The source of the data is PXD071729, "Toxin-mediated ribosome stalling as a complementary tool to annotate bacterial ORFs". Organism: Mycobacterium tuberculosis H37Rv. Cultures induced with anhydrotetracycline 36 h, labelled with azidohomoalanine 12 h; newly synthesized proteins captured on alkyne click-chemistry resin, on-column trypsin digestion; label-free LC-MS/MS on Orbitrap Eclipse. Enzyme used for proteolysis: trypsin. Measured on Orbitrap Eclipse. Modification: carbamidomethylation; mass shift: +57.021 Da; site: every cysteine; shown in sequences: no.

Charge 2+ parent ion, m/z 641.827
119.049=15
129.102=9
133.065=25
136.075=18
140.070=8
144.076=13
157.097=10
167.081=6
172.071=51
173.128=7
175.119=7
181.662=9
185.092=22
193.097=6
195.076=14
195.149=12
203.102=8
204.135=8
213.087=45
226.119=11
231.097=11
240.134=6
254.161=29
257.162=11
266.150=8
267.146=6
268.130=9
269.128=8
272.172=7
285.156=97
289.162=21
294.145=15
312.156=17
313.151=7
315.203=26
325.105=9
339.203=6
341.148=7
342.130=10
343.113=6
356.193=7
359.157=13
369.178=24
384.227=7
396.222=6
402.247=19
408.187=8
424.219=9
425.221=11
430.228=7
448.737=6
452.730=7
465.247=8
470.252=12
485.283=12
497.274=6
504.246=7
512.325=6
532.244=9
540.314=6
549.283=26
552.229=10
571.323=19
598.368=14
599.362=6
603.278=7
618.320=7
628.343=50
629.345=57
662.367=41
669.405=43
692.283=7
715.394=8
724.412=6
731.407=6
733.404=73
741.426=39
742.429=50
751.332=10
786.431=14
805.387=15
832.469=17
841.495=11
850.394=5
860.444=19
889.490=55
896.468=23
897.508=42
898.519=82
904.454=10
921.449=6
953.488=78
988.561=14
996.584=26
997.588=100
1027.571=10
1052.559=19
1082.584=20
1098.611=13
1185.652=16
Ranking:
#1 ETVGYALM(ox)IGGR (confidence 0.99)
Calculated monoisotopic mass: 1281.6387 Da; Bond coverage: 9 of 11; Precursor neutral mass: 1281.639 Da; Stretches of unproven order: E1-T2
Marked peaks:
175.119	y1 +R
289.162	y3 +GG
402.247	y4 +I
549.283	y5 +M(ox)
662.367	y6 +L
733.404	y7 +A
896.468	y8 +Y
448.737	y8++
953.488	y9 +G
1052.559	y10 +V
231.097	b2 +ET
485.283	y5-CH4SO
598.368	y6-CH4SO
669.405	y7-CH4SO
832.469	y8-CH4SO
889.490	y9-CH4SO
988.561	y10-CH4SO
213.087	b2-H2O
312.156	b3-H2O
369.178	b4-H2O
532.244	b5-H2O
603.278	b6-H2O
203.102	a2
136.075	Imm-Y
Apparently also in the isolation window: NGIVGVIGPNGVGK (2+), giving b2 172.071, y2 204.135, b3 285.156, b4 384.227, b6 540.314, y6 571.323, y7 628.343, y8 741.426, y11 996.584